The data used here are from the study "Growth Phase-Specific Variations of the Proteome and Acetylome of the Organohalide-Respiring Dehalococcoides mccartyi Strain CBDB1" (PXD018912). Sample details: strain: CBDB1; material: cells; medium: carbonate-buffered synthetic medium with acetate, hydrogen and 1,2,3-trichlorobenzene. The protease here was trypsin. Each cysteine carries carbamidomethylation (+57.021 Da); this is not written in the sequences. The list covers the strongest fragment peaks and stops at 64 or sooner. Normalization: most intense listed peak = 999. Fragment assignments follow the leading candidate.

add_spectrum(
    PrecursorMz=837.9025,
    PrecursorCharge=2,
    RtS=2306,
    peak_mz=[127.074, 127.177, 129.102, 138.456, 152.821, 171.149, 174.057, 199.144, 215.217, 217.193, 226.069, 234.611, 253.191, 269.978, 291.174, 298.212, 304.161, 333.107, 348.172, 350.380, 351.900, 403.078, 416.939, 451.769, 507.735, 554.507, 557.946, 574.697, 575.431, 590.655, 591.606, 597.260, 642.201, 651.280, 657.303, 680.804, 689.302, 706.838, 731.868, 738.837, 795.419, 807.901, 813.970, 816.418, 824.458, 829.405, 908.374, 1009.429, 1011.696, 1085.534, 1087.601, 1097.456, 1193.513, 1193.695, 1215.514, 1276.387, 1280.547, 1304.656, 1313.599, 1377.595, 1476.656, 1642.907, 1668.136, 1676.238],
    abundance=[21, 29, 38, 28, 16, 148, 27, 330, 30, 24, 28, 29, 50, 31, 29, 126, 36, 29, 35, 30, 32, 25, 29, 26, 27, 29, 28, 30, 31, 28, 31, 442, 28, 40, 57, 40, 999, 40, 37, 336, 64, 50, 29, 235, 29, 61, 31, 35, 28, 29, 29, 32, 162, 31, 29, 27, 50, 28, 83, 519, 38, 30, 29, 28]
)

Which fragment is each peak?
a2 at 171.149, b2 at 199.144, b3 at 298.212, y2 at 304.161, y10^2 at 597.260, y5 at 651.280, y12-CH4SO^2 at 657.303, y12^2 at 689.302, y13-CH4SO^2 at 706.838, y13^2 at 738.837, y7 at 908.374, y8 at 1009.429, y10 at 1193.513, y11 at 1280.547, y12-CH4SO at 1313.599, y12 at 1377.595, y13 at 1476.656

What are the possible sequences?
#1 VVVPSPSTQEM[+15.9949]AEER (0.99)

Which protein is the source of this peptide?
Peroxiredoxin (cbdbA1669, A0A916KNC7), residues 182 to 196.

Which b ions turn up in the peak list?
b2 and b3.

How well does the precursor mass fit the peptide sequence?
Calculation gives m/z 837.9038, hence an error of -1.6 ppm.